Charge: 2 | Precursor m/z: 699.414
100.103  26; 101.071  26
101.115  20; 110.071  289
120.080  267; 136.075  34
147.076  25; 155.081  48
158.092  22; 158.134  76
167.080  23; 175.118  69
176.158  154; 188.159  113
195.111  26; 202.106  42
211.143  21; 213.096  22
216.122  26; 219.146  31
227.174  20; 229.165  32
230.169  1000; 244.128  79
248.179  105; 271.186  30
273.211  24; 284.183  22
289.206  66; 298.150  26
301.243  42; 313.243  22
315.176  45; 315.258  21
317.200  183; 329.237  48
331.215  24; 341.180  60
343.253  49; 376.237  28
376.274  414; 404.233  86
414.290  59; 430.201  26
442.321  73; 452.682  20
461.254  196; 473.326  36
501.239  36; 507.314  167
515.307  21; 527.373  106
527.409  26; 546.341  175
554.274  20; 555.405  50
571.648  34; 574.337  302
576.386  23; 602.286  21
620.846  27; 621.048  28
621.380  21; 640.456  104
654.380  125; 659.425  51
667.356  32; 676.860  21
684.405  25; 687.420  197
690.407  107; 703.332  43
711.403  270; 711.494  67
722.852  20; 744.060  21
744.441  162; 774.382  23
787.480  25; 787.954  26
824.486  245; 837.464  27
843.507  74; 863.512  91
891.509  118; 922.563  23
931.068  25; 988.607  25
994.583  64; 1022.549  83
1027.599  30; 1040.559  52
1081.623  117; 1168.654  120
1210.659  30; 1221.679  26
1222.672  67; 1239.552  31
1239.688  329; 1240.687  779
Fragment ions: 376.274 is y1 | 507.314 is y2 | 654.380 is y3 | 711.403 is y4 | 824.486 is y5 | 994.583 is y7 | 1081.623 is y8 | 317.200 is b1 | 404.233 is b2 | 461.254 is b3 | 574.337 is b4 | 687.420 is b5 | 744.441 is b6 | 891.509 is b7 | 1022.549 is b8 | 289.206 is a1 | 376.237 is a2 | 546.341 is a4 | 659.425 is a5 | 863.512 is a7 | 690.407 is precursor-H2O²⁺ | 120.080 is immonium F | 230.169 is intact tag
Candidate sequences:
1) [+229.1629]-SSGILGFMK[+229.1629] - 99%
Modifications: a TMT 6/10/11-plex tag on the N-terminus and a TMT 6/10/11-plex tag on K9; Molecular formula: C58[13C]8H110N12[15N]2O16S; Calculated mass: 1396.8154 Da; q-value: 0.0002; From protein: Maestro heat-like repeat-containing protein family member 1 (NEMVEDRAFT_v1g89449, A7RPZ1); Residues: 603-611; Order not fixed by the main ion series: none

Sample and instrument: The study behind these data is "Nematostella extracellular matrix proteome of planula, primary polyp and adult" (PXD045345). The sample was prepared from Nematostella vectensis. Sample details: material: decellularized mesoglea (extracellular matrix). The digesting enzyme was trypsin. MS/MS acquired on Q Exactive.